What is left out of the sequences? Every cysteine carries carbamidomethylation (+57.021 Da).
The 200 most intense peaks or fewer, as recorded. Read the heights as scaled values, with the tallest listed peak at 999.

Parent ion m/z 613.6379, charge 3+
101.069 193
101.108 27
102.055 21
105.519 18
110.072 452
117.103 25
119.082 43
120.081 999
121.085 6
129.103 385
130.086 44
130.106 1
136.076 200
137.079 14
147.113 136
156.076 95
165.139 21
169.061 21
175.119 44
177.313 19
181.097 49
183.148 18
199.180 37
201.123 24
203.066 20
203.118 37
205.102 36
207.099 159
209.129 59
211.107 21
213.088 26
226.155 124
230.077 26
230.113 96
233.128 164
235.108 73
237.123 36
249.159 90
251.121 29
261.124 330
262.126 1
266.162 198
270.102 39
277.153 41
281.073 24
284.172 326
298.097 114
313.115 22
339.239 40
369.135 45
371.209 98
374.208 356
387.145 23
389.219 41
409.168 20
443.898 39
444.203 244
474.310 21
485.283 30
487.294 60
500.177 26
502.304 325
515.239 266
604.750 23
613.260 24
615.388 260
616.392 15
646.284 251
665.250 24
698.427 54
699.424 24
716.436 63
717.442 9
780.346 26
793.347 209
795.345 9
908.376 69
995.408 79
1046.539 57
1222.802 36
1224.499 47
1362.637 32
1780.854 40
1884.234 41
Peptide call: KPYLITQSDFMACHK
Match confidence: 0.99
Other candidates: nothing close
Monoisotopic mass: 1837.8855 Da
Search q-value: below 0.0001
Precursor neutral mass: 1837.892 Da
Peak identities:
147.113,y1
284.172,y2
444.203,y3
515.239,y4
646.284,y5
793.347,y6
908.376,y7
995.408,y8
226.155,b2
389.219,b3
502.304,b4
615.388,b5
716.436,b6
129.103,y1-H2O
130.086,y1-NH3
266.162,y2-H2O
209.129,b2-NH3
371.209,b3-H2O
698.427,b6-H2O
101.108,a1
474.310,a4
203.066,int SD
230.113,int TQ
233.128,int PY-CO
249.159,int YL-CO
261.124,int PY
270.102,int CH-CO
277.153,int YL
298.097,int CH
369.135,int ACH
374.208,int PYL
487.294,int PYLI
500.177,int MACH
101.069,Q immonium
110.072,H immonium
120.081,F immonium
136.076,Y immonium
121.085,F immonium iso1
130.106,y1-H2O iso1
137.079,Y immonium iso1
262.126,int PY iso1
616.392,b5 iso1
699.424,b6-H2O iso1
717.442,b6 iso1

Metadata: The digestion used trypsin. Mass spectrometer: Q Exactive.